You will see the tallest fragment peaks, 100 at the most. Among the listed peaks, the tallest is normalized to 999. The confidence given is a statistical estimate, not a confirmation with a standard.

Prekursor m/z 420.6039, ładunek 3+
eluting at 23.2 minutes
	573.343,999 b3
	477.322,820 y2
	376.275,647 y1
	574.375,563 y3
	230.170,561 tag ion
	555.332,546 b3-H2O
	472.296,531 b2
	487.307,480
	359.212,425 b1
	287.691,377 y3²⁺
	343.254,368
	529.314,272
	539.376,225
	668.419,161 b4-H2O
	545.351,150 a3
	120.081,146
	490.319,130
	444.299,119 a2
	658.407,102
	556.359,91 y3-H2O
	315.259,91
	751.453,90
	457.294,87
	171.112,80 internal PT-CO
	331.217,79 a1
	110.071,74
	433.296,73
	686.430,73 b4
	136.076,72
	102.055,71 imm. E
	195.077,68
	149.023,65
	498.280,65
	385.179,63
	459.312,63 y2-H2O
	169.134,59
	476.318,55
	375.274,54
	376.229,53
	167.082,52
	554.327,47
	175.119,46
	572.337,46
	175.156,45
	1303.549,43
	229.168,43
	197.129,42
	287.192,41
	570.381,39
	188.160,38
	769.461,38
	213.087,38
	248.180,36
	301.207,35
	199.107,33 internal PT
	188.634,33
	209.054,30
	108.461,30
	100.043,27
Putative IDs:
1. (+229.16)-ELTIPTK(+229.16), 0.99
Molecular formula: C52[13C]8H104N10[15N]2O16; Explained intensity: 65%; Taxon: Gallus gallus; Neutral mass: 1258.790 Da; Order taken from the database: none

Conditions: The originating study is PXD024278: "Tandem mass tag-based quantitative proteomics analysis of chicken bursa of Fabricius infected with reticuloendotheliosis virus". Organism: Gallus gallus. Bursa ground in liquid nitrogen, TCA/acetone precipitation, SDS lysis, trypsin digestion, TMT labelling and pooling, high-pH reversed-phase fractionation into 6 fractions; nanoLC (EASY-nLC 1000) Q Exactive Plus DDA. The sample: strain: specific-pathogen-free chicken; material: bursa of Fabricius; fraction: 5. Digestion: trypsin. The spectra come from Q Exactive Plus, and fragmentation was by HCD.